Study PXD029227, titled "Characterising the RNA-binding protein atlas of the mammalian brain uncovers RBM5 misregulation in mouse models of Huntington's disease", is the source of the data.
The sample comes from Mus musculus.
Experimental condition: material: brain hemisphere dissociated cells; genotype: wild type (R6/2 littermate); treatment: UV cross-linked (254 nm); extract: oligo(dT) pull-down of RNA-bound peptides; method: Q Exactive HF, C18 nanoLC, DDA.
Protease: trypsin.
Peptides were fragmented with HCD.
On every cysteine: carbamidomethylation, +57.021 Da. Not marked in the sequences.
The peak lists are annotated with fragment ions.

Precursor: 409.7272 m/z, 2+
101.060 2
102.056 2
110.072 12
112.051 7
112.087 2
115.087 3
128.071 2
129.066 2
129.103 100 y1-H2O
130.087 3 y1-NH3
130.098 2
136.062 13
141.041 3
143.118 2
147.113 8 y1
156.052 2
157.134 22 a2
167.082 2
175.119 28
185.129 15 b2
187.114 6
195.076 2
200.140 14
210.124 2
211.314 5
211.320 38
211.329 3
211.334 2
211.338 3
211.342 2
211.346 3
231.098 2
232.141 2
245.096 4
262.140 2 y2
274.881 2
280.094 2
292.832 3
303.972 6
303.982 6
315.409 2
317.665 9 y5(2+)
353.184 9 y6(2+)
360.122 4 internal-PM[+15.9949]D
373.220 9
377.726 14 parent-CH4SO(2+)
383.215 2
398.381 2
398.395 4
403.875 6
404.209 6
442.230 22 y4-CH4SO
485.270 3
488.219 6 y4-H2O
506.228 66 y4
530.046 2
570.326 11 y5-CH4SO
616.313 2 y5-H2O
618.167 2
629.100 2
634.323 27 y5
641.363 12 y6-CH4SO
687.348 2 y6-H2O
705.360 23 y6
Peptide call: LAKPM[+15.9949]DK
Certainty: 99%
Modifications: oxidation on M5
Monoisotopic mass: 817.4368 Da
Matched intensity: 61%
Backbone bonds with an ion: 5 of 6